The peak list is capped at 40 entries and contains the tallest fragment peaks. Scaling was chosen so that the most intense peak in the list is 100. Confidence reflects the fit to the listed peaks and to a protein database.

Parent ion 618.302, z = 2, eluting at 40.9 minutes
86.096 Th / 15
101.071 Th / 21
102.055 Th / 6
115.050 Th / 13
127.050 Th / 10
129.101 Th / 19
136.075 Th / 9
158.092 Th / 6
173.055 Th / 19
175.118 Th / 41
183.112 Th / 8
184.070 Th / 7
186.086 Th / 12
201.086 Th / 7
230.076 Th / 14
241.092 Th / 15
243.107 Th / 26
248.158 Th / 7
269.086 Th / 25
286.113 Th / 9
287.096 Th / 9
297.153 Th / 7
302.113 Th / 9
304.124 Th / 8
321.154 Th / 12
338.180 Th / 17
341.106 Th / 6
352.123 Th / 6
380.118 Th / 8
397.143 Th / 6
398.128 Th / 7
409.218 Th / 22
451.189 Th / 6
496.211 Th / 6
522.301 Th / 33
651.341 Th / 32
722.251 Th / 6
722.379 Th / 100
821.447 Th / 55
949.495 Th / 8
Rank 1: GDGGQVAELAYR
Probability: 0.99
Elemental formula: C52H82N16O19 | Theoretical neutral mass: 1234.5942 Da | Share of listed intensity explained: 79% | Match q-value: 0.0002 | Species: Nitrospira moscoviensis | Precursor neutral mass: 1234.589 Da
Labelled peaks: 86.096 [imm. L/I]; 101.071 [imm. Q]; 102.055 [imm. E]; 115.050 [int. GG]; 136.075 [imm. Y]; 158.092 [y1-NH3]; 173.055 [b2]; 175.118 [y1]; 186.086 [int. GQ]; 201.086 [int. AE]; 230.076 [b3]; 243.107 [int. GGQ]; 269.086 [b4-H2O]; 287.096 [b4]; 321.154 [y2-NH3]; 338.180 [y2]; 397.143 [b5-H2O]; 398.128 [b5-NH3]; 409.218 [y3]; 496.211 [b6-H2O]; 522.301 [y4]; 651.341 [y5]; 722.379 [y6]; 821.447 [y7]

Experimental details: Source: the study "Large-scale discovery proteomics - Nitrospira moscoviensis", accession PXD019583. Sample origin: Nitrospira moscoviensis. Recorded for this sample: run type: fraction series; strain: M-1; genome: NZ_CP011801.1; material: cells; medium: NOB mineral salts medium with nitrite; setting: membrane bioreactor, steady state; extract: soluble protein fraction, high pH reversed-phase fractionated; fraction: high pH fraction 2. Enzyme: trypsin. Measurements were performed with Q Exactive as the instrument.